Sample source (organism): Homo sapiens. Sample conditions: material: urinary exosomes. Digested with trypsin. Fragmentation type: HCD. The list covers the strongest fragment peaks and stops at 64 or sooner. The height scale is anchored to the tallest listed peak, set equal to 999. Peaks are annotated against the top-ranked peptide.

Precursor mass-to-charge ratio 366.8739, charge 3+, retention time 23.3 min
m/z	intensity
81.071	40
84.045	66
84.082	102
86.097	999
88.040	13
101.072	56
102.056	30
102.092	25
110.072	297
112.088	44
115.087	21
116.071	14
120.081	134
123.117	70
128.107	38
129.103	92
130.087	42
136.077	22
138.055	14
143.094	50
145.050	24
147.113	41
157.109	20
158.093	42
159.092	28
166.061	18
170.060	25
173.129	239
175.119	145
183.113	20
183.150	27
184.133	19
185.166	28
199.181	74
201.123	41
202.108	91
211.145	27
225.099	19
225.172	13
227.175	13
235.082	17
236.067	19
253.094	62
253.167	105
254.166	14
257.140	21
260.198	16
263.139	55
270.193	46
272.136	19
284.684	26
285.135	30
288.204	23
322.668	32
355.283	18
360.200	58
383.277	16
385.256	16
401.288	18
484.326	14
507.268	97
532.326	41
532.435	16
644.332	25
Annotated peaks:
- 175.119: y1
- 360.200: y3
- 507.268: y4
- 644.332: y5
- 322.668: y5++
- 227.175: b2
- 157.109: y1-H2O
- 158.093: y1-NH3
- 272.136: y2-NH3
- 199.181: a2
- 225.099: int. DH-CO
- 253.094: int. DH
- 257.140: int. HF-CO
- 285.135: int. HF
- 86.097: imm L/I
- 88.040: imm D
- 110.072: imm H
- 112.088: imm R-NH3
- 120.081: imm F
Possible sequences:
1. LLLDHFANR, 50%
2. ILLDHFANR, 50%